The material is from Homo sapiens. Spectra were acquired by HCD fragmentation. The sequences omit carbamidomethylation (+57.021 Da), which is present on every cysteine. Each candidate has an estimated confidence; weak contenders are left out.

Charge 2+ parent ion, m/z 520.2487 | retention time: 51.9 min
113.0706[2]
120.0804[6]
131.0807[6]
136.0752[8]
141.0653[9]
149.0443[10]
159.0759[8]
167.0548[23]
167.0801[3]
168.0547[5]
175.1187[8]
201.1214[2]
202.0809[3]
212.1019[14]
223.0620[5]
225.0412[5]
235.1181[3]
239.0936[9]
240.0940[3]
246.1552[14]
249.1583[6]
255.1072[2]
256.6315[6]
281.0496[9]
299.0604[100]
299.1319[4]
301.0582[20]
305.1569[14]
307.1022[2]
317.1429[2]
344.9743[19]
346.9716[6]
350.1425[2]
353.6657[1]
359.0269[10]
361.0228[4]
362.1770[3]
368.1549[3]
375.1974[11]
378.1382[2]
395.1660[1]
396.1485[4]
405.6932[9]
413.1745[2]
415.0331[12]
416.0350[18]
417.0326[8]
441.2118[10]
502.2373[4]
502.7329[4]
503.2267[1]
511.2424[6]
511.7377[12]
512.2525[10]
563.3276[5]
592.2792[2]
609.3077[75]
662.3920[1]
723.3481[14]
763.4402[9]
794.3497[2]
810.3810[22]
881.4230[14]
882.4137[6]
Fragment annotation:
175.1187  y1
246.1552  y2
375.1974  y3
512.2525  y4
609.3077  y5
305.1569  y5++
723.3481  y6
362.1770  y6++
810.3810  y7
405.6932  y7++
881.4230  y8
441.2118  y8++
159.0759  b2
317.1429  b4
794.3497  b8
592.2792  y5-NH3
353.6657  y6-NH3++
141.0653  b2-H2O
212.1019  b3-H2O
299.1319  b4-H2O
413.1745  b5-H2O
131.0807  a2
511.2424  p-H2O++
511.7377  p-NH3++
202.0809  internal SN
235.1181  internal PH
First choice: GTASNPHEAR
Estimated confidence: firm
Modified residues: none
Calculated mass: 1038.4843 Da
Mass error: -1.4 ppm
Backbone bonds with an ion: 8 of 9
Protein match: N-acetyllactosaminide beta-1,3-N-acetylglucosaminyltransferase 3 (B3GNT3, Q9Y2A9)
Residues the ladder does not order: G1-T2